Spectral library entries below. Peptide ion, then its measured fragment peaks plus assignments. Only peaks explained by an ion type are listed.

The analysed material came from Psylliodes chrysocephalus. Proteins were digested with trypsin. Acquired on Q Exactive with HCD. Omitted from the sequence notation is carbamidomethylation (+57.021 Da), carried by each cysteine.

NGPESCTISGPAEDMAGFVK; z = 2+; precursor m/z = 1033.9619
```
147.112 | 706 = y_1
227.103 | 1277 = internal-PE
246.181 | 730 = y_2
252.098 | 597 = b_3-NH3
269.124 | 755 = b_3
314.135 | 758 = internal-PES
381.140 | 979 = b_4-NH3
393.250 | 621 = y_3
398.168 | 848 = b_4
450.270 | 1735 = y_4
467.186 | 569 = b_5-H2O
468.173 | 1085 = b_5-NH3
485.198 | 674 = b_5
521.312 | 1201 = y_5
652.348 | 1399 = y_6
728.269 | 689 = b_7-H2O
767.376 | 1115 = y_7
841.348 | 861 = b_8-H2O
859.363 | 588 = b_8
896.419 | 593 = y_8
948.428 | 1645 = y_18++
1064.508 | 3264 = y_10
1121.529 | 5509 = y_11
1208.562 | 10000 = y_12
1300.549 | 575 = b_13
1321.647 | 2431 = y_13
1422.692 | 2113 = y_14
1582.729 | 1772 = y_15
1669.750 | 1703 = y_16
```
Reliability: 99%

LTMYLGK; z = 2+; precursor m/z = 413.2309
```
74.061 | 327 = Imm-T
84.081 | 580 = Imm-K-NH3
86.097 | 10000 = Imm-L/I
104.053 | 643 = Imm-M
129.102 | 1121 = y_1-H2O
130.087 | 388 = y_1-NH3
136.076 | 1593 = Imm-Y
147.113 | 995 = y_1
186.124 | 280 = y_2-H2O
187.144 | 2324 = a_2
197.128 | 465 = b_2-H2O
204.135 | 1833 = y_2
215.139 | 1399 = b_2
233.096 | 369 = internal-TM
267.116 | 377 = internal-MY-CO
295.112 | 402 = internal-MY
317.218 | 1266 = y_3
396.160 | 452 = internal-TMY
480.284 | 755 = y_4
611.324 | 1103 = y_5
712.369 | 782 = y_6
```
Reliability: 99%

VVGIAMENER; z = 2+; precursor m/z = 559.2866
```
86.097 | 3167 = Imm-L/I
143.118 | 2256 = internal-GI-CO
171.114 | 1324 = internal-GI
171.149 | 10000 = a_2
175.119 | 1061 = y_1
199.144 | 4539 = b_2
242.150 | 433 = internal-GIA
256.165 | 4443 = b_3
270.183 | 431 = internal-VGI
341.215 | 380 = internal-VGIA
341.254 | 1225 = a_4
369.248 | 315 = b_4
418.204 | 634 = y_3
547.245 | 865 = y_4
678.288 | 2323 = y_5
749.324 | 6763 = y_6
862.407 | 734 = y_7
919.430 | 8867 = y_8
1018.499 | 569 = y_9
```
Reliability: 99%

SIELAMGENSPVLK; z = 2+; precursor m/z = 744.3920
```
147.113 | 1121 = y_1
173.128 | 10000 = a_2
197.129 | 961 = internal-PV
201.123 | 7456 = b_2
215.139 | 2346 = internal-IE-CO
243.134 | 3411 = internal-IE
260.197 | 1415 = y_2
296.163 | 771 = internal-ELA-H2O
314.170 | 1243 = internal-ELA
330.166 | 8374 = b_3
425.241 | 964 = b_4-H2O
443.249 | 2479 = b_4
456.318 | 4263 = y_4
496.277 | 1578 = b_5-H2O
514.291 | 1757 = b_5
543.351 | 1064 = y_5
657.393 | 1620 = y_6
786.438 | 1126 = y_7
843.457 | 8081 = y_8
974.498 | 7368 = y_9
1045.535 | 6069 = y_10
1158.616 | 2297 = y_11
1287.660 | 1931 = y_12
```
Reliability: 99%